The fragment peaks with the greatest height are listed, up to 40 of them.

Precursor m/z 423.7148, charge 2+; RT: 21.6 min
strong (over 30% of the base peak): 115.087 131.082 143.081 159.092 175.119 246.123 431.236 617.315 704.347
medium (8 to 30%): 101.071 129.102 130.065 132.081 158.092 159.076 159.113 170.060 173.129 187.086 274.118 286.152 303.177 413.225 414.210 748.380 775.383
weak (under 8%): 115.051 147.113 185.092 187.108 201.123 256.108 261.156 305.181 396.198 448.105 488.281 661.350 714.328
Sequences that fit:
1. AASWQQR (confident, 99%)
PTMs: none; Formula: C36H55N13O11; Calculated monoisotopic mass: 845.4144 Da; Precursor error: +0.8 ppm; Matched intensity: 79%; Backbone bonds with an ion: 6 of 6; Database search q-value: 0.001; Protein: Membrane-associated 30 kD protein-like (Synpcc7942_0794, Q31Q43); Observed mass: 845.415 Da; Residues whose order the peaks leave open: none
Explained peaks:
101.07  Q immonium
115.09  a2
131.08  int(AS-28)
143.08  b2
158.09  y1-17
159.08  int(AS)
159.09  W immonium
175.12  y1
246.12  int(SW-28)
256.11  int(SW-18)
274.12  int(SW)
286.15  y2-17
303.18  y2
413.23  y3-18
414.21  y3-17
431.24  y3
617.32  y4
704.35  y5
775.38  y6

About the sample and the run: Sample organism: Synechococcus elongatus PCC 7942 = FACHB-805. Digestion of the proteins employed trypsin. Instrument used: Q Exactive.